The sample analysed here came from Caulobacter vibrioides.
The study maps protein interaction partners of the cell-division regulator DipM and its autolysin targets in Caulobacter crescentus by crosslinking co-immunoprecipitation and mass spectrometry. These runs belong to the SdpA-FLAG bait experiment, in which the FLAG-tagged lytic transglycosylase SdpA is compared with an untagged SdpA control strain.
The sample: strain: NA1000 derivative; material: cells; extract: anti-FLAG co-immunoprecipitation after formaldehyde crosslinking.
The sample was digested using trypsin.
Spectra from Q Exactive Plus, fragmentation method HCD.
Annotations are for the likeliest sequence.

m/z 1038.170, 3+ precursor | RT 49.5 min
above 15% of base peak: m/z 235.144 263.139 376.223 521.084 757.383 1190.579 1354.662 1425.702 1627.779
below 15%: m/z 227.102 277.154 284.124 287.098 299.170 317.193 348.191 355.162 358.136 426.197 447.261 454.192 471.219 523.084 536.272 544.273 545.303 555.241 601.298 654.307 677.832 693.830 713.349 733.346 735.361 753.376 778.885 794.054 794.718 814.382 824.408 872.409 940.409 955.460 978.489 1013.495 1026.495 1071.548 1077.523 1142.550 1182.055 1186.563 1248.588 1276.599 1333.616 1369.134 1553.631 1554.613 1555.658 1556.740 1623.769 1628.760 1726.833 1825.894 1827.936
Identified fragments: 317.193 is y3 +AAR; 545.303 is y5 +LD; 757.383 is y7 +PD; 872.409 is y8 +D; 1071.548 is y10 +AK; 536.272 is y10^2; 1186.563 is y11 +D; 1354.662 is y13 +PA; 677.832 is y13^2; 1425.702 is y14 +A; 713.349 is y14^2; 778.885 is y15^2 +M; 1627.779 is y16 +A; 814.382 is y16^2; 1726.833 is y17 +V; 1825.894 is y18 +V; 1013.495 is y20^2 +AE; 1077.523 is y22^2 +GA; 1190.579 is y24^2 +PE; 1276.599 is y26^2 +GD; 1333.616 is y27^2 +N; 1369.134 is y28^2 +A; 263.139 is b2 +VY; 376.223 is b3 +L; 447.261 is b4 +A; 733.346 is b7 +NGD; 1556.740 is b16; 1182.055 is y24-17^2; 544.273 is b5-17; 601.298 is b6-17; 235.144 is a2; 227.102 is int. PE; 277.154 is int. YL; 284.124 is int. PEG; 287.098 is int. NGD; 299.170 is int. LAN; 348.191 is int. YLA; 355.162 is int. PEGA; 358.136 is int. ANGD; 426.197 is int. PEGAA; 555.241 is int. PEGAAE
Best hit: VYLANGDPEGAAEVVAMAPADAKDPDLDAAR [0.99]
Mods: none
Matched intensity: 69%
Bond coverage: 19 of 30
From protein: Thioredoxin (CCNA_00109, A0A0H3C5Z7)
Position in protein: 173-203
Species: Caulobacter vibrioides
Stretches of unproven order: V1-Y2, G6-D7, P8-E9, G10-A11, A12-E13, P19-A20, A22-K23, P25-D26, L27-D28, A29-R31